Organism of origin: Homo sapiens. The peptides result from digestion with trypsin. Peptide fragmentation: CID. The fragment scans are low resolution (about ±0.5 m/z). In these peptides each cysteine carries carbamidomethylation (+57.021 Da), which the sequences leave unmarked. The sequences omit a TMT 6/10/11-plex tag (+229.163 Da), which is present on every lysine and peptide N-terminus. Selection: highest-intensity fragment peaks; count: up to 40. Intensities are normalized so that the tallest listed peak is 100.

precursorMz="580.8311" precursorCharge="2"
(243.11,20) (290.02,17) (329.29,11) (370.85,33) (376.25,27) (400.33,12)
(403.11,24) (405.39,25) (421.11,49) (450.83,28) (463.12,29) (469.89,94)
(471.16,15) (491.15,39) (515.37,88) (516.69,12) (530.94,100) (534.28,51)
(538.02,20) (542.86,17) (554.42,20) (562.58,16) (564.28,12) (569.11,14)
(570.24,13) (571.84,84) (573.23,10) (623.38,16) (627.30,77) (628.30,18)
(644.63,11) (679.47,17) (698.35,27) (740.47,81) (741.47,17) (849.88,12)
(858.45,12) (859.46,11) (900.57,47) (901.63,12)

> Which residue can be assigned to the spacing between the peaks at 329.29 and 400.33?
A gap of 71.04 fits alanine (A), residue mass 71.04.

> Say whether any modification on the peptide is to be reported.
No reportable modification.

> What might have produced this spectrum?
1. VAAGVLCEL, probability 99%

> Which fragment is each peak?
precursor-H2O(2+) 571.84
b(6) 740.47
b(5) 627.30
y(4) 534.28
y(3) 421.11
b(7) 900.57
y(3)-H2O 403.11
y(2)-H2O 243.11
b(5)+i 628.30
b(6)+i 741.47
b(3) 471.16
b(7)+i 901.63
b(2) 400.33
b(1) 329.29